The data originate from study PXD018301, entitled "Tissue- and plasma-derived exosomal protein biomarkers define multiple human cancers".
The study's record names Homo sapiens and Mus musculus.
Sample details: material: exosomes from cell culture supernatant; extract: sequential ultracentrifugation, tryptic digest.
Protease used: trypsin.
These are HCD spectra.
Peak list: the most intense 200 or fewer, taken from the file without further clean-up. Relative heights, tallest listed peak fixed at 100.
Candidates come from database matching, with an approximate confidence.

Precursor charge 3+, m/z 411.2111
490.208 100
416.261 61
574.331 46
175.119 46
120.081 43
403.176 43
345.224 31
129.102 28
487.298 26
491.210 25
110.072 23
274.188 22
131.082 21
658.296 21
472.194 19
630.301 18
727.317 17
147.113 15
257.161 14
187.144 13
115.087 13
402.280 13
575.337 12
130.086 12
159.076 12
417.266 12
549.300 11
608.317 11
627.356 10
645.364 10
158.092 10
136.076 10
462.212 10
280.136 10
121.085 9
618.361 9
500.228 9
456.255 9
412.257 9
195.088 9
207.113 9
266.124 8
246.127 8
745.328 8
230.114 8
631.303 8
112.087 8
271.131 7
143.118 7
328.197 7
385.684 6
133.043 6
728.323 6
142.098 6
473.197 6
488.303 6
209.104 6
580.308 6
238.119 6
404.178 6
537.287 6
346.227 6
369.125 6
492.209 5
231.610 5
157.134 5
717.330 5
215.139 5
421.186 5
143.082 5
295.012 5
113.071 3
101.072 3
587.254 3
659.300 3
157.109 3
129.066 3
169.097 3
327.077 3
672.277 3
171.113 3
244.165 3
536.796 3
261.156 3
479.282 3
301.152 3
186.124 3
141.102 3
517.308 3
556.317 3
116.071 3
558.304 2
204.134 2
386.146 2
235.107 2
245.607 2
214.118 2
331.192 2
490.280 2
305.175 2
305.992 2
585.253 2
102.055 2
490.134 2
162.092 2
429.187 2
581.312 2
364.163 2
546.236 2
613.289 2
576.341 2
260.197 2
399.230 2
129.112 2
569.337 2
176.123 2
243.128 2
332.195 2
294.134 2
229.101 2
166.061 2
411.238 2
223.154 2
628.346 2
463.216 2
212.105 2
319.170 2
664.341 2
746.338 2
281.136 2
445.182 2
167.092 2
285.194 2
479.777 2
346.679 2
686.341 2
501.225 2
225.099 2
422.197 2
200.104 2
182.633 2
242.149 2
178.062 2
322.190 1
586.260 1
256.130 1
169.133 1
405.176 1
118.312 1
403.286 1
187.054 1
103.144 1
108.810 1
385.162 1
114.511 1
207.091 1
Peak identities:
  175.119 y1 +R
  274.188 y2 +V
  345.224 y3 +A
  416.261 y4 +A
  487.298 y5 +A
  574.331 y6 +S
  645.364 y7 +A
  490.208 b4
  245.607 b4^2
  294.134 b5^2 +P
  658.296 b6 +A
  745.328 b7 +S
  157.109 y1-H2O
  158.092 y1-NH3
  257.161 y2-NH3
  328.197 y3-NH3
  399.230 y4-NH3
  556.317 y6-H2O
  627.356 y7-H2O
  628.346 y7-NH3
  472.194 b4-H2O
  727.317 b7-H2O
  364.163 b7-H2O^2
  129.112 a1
  462.212 a4
  630.301 a6
  717.330 a7
  115.087 int. AA-CO
  131.082 int. AS-CO
  141.102 int. AP-CO
  143.082 int. AA
  143.118 int. AV-CO
  159.076 int. AS
  169.097 int. AP
  171.113 int. AV
  212.105 int. ASA-H2O
  214.118 int. AAA
  230.114 int. ASA
  238.119 int. PAS-H2O
  242.149 int. AAV
  256.130 int. PAS
  301.152 int. ASAA
  112.087 imm. R-NH3
  176.123 y1 isotope
  346.227 y3 isotope
  417.266 y4 isotope
  463.216 a4 isotope
  473.197 b4-H2O isotope
  488.303 y5 isotope
  491.210 b4 isotope
  492.209 b4 2nd isotope
  575.337 y6 isotope
  576.341 y6 2nd isotope
  631.303 a6 isotope
  659.300 b6 isotope
  728.323 b7-H2O isotope
  746.338 b7 isotope
Putative IDs:
* RM[+15.9949]DAPASAAAVR (confidence 0.99)
Mods: oxidation on M2; Molecular formula: C49H86N18O17S; Matched intensity: 57%; Bond coverage: 8 of 11; Protein match: Aflatoxin B1 aldehyde reductase member 2 (AKR7A2, O43488); Protein positions: 50-61; Order taken from the database: R1-A4